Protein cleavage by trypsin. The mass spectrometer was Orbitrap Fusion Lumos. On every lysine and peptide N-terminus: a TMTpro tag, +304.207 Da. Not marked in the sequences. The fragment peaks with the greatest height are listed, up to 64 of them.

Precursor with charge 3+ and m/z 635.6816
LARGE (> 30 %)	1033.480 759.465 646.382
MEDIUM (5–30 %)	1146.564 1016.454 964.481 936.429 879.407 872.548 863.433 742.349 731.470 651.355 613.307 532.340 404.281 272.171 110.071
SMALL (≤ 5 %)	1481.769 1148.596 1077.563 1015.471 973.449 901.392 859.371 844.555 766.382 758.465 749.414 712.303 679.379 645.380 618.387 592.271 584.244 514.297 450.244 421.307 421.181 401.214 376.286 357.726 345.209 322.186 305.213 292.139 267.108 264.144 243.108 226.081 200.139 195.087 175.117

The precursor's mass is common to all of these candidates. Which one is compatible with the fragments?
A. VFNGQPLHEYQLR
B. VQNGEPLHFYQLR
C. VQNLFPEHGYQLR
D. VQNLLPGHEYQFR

D fits best. Ion types: b and y; matched: 2 for A, 4 for B, 6 for C and 14 for D.

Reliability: almost certain, 99%
Fragment ions: 110.071: H immonium, 175.117: y1, 195.087: internal GH, 243.108: internal QN, 267.108: internal HE, 292.139: internal PGH, 305.213: intact tag, 322.186: y2, 376.286: a1, 404.281: b1, 421.181: internal PGHE, 450.244: y3, 532.340: b2, 584.244: internal PGHEY, 613.307: y4, 618.387: a3, 646.382: b3, 712.303: internal PGHEYQ, 731.470: a4, 742.349: y5, 759.465: b4, 844.555: a5, 872.548: b5, 879.407: y6, 936.429: y7, 1015.471: y8-H2O, 1016.454: y8-NH3, 1033.480: y8, 1146.564: y9